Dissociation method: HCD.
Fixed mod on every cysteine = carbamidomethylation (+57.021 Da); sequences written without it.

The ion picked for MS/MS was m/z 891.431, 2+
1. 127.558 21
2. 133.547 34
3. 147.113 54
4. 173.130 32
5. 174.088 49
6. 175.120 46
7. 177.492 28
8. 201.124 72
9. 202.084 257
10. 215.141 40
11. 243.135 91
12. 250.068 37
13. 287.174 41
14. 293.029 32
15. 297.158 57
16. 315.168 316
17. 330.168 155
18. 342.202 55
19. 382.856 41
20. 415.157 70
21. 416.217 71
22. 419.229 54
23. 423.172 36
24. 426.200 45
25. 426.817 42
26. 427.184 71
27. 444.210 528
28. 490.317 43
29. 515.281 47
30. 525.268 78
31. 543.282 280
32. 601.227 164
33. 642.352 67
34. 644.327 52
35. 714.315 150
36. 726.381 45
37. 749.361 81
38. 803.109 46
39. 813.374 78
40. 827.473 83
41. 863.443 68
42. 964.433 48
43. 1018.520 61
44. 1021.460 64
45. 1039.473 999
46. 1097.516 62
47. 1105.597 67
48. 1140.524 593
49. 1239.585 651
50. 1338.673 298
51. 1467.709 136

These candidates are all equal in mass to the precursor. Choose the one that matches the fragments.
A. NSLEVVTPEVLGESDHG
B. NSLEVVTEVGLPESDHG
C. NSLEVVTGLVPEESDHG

Choose A, NSLEVVTPEVLGESDHG.

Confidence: 0.99
Identified fragments: 173.130 int(SL-28), 174.088 a2, 201.124 int(SL), 202.084 b2, 215.141 int(LE-28), 243.135 int(LE), 287.174 a3, 297.158 b3-18, 315.168 b3, 330.168 int(SLE), 342.202 int(LEV), 415.157 y4, 416.217 a4, 426.200 b4-18, 427.184 b4-17, 444.210 b4, 525.268 b5-18, 543.282 b5, 601.227 y6, 642.352 b6, 714.315 y7, 726.381 b7-17, 813.374 y8, 1021.460 y10-18, 1039.473 y10, 1140.524 y11, 1239.585 y12, 1338.673 y13, 1467.709 y14